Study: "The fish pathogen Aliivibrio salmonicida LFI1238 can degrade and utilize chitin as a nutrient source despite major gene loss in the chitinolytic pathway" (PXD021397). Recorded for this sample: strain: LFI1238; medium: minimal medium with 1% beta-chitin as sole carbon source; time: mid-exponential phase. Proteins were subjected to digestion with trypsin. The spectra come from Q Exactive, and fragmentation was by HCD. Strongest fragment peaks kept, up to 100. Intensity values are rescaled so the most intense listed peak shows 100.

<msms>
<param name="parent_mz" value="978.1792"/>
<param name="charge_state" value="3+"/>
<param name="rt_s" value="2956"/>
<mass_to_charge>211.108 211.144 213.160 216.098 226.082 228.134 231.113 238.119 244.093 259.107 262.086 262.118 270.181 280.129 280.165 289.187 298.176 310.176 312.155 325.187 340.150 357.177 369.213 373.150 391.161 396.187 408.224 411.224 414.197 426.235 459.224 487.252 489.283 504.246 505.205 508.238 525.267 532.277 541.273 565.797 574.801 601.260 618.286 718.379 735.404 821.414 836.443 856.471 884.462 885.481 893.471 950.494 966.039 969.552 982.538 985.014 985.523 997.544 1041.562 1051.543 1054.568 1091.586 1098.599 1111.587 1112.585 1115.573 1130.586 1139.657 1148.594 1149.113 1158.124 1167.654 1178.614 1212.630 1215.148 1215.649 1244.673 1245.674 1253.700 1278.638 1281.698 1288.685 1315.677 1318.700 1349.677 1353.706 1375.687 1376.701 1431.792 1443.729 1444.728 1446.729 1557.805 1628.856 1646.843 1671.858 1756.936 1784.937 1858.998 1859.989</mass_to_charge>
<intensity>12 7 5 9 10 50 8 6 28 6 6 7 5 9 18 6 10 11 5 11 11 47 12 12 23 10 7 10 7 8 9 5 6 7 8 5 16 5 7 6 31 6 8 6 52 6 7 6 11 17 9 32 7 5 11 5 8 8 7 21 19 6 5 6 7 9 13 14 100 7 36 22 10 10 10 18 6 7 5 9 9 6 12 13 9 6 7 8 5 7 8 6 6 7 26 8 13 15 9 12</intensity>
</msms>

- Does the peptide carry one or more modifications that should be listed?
  Negative.

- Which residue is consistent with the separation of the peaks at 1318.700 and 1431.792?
  The spacing of 113.092 matches leucine or isoleucine (L/I), whose residue mass is 113.084.

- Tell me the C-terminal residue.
  Lysine [K].

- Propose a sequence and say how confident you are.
    INEFNPTADRPFVLGLPTGGTPLNTYK | confident, 99%

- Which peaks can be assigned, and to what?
  - b2-NH3, 211.108
- int(LP), 211.144
- int(VL), 213.160
- int(NT), 216.098
- int(NE-H2O), 226.082
- b2, 228.134
- int(NE), 244.093
- int(FN), 262.118
- int(VLG), 270.181
- y2, 310.176
- int(PLN), 325.187
- b3-NH3, 340.150
- b3, 357.177
- int(GLPT), 369.213
- int(NEF-H2O), 373.150
- int(NEF), 391.161
- y3, 411.224
- int(PTGGT), 414.197
- int(TPLN), 426.235
- b4, 504.246
- int(NEFN), 505.205
- y4-NH3, 508.238
- y4, 525.267
- int(PTADR), 541.273
- y11-H2O(2+), 565.797
- y11(2+), 574.801
- b5-NH3, 601.260
- b5, 618.286
- y6-NH3, 718.379
- y6, 735.404
- b16-NH3(2+), 884.462
- y8, 893.471
- y9, 950.494
- y18(2+), 966.039
- y10, 1051.543
- y11-H2O, 1130.586
- y11, 1148.594
- y22-H2O(2+), 1149.113
- y22(2+), 1158.124
- y23(2+), 1215.148
- y23(2+) iso1, 1215.649
- y24(2+), 1288.685
- y13, 1318.700
- y14, 1431.792
- b15, 1671.858
- a16, 1756.936
- b16, 1784.937

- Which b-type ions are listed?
  b2, b3, b4, b5, b15 and b16.